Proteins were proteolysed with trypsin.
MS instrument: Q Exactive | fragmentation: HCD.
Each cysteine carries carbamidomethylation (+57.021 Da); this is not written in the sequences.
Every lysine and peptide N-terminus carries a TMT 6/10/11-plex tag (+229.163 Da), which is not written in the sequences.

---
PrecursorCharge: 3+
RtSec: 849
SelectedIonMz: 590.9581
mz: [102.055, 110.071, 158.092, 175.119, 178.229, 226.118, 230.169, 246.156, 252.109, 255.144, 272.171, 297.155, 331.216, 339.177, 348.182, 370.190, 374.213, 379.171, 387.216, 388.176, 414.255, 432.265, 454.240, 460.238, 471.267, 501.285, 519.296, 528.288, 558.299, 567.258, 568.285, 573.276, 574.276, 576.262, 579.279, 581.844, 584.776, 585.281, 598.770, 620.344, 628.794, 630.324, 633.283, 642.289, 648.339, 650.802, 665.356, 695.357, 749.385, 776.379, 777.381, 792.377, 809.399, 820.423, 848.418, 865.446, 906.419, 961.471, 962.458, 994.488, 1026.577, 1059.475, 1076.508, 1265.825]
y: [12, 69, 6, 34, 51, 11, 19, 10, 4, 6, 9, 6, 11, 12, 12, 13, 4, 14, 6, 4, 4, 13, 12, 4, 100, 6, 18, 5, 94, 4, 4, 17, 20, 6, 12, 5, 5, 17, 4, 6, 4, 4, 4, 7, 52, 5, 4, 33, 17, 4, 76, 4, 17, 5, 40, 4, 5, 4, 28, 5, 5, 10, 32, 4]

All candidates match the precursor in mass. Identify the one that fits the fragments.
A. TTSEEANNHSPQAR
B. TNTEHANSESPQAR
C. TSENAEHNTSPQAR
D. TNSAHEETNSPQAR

A; TTSEEANNHSPQAR. Tally of matched b and y ions: 18 for A, 7 for B, 7 for C and 8 for D.

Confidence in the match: 99%
Ion assignments: 471.267 [y4] | 558.299 [y5] | 777.381 [b5] | 110.071 [imm. H] | 648.339 [b4] | 848.418 [b6] | 175.119 [y1] | 695.357 [y6] | 1076.508 [b8] | 962.458 [b7] | 230.169 [intact tag] | 519.296 [b3] | 749.385 [a5] | 585.281 [precursor-NH3+++] | 809.399 [y7] | 432.265 [b2] | 454.240 [y4-NH3] | 348.182 [y6++] | 102.055 [imm. E] | 339.177 [y6-H2O++] | 331.216 [b1] | 226.118 [PQ internal] | 1059.475 [b8-NH3] | 246.156 [y2] | 642.289 [b10-NH3++] | 620.344 [a4] | 501.285 [b3-H2O] | 158.092 [y1-NH3] | 297.155 [PQA internal] | 820.423 [a6] | 906.419 [y8-NH3] | 994.488 [y9] | 650.802 [b10++] | 792.377 [y7-NH3] | 414.255 [b2-H2O] | 630.324 [b4-H2O] | 598.770 [b9-NH3++] | 252.109 [NH internal] | 374.213 [y3]